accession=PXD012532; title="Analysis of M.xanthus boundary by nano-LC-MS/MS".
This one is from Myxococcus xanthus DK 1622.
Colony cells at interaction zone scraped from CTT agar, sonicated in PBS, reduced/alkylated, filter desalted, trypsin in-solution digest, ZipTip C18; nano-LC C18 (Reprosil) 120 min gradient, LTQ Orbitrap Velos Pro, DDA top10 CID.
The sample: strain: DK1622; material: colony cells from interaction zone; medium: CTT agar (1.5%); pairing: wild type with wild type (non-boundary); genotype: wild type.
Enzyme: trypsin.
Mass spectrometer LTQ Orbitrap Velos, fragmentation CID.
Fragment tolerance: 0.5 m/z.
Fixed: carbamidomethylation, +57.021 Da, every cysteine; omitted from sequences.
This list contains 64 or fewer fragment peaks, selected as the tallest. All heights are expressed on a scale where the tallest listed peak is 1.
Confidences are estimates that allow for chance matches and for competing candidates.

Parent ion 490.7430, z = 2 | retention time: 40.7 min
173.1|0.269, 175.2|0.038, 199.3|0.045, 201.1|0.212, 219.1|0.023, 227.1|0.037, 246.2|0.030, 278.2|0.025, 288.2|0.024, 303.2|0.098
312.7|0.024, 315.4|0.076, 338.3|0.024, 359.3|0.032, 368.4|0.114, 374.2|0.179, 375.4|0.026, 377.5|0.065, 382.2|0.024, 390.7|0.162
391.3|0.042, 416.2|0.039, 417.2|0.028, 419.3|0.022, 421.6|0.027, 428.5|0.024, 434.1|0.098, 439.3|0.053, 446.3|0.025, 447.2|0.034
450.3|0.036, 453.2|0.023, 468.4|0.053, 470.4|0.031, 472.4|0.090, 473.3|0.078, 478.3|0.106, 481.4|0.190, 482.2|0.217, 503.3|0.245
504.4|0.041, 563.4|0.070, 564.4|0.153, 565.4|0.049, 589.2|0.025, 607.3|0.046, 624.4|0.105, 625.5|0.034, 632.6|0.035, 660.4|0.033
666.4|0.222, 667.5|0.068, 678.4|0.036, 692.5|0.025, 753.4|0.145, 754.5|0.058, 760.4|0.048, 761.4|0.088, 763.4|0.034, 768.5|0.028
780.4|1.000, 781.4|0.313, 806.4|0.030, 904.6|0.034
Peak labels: 175.2 (y1 +R); 246.2 (y2 +A); 303.2 (y3 +G); 374.2 (y4 +A); 503.3 (y5 +E); 666.4 (y6 +Y); 780.4 (y7 +N); 390.7 (y7++); 201.1 (b2 +SI); 478.3 (b4 +NY); 607.3 (b5 +E); 678.4 (b6 +A); 806.4 (b8 +GA); 763.4 (y7-NH3); 589.2 (b5-H2O); 660.4 (b6-H2O); 173.1 (a2); 450.3 (a4); 375.4 (y4 13C); 504.4 (y5 13C); 667.5 (y6 13C); 781.4 (y7 13C)
Interpretation: SINYEAGAR, 0.99
Modified residues: none | Elemental formula: C41H65N13O15 | Calculated mass: 979.4723 Da | Precursor mass error: -0.9 ppm | Backbone bonds with an ion: 7 of 8 | Precursor neutral mass: 979.471 Da | Order not fixed by the main ion series: S1-I2